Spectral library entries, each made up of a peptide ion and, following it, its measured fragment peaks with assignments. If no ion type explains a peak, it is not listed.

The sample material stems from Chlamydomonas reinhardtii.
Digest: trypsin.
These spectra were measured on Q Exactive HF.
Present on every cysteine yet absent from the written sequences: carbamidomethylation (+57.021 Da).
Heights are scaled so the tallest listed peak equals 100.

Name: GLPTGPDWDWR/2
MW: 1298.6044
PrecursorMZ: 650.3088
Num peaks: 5
175.119 9 y1
361.198 48 y2
662.305 38 y4
874.386 49 y6
1032.455 100 y8
Confidence in the match: 0.99

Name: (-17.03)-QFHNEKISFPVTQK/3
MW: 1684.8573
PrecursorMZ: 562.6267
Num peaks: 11
102.055 4 imm E
110.072 5 imm H
120.081 14 imm F
129.102 33 y1-H2O
130.086 8 y1-NH3
147.113 13 y1
376.216 24 y3
396.167 19 b3
510.208 30 b4
572.340 91 y5
639.249 100 b5
Confidence in the match: 0.99

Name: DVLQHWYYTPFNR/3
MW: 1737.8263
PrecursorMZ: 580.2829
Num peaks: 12
110.071 4 imm H
120.081 12 imm F
136.075 13 imm Y
175.119 12 y1
187.107 27 a2
436.230 11 y3
516.254 15 y4-NH3
533.284 100 y4
593.300 21 b5
797.395 44 y6
942.441 52 b7
960.454 51 y7
Confidence in the match: 0.99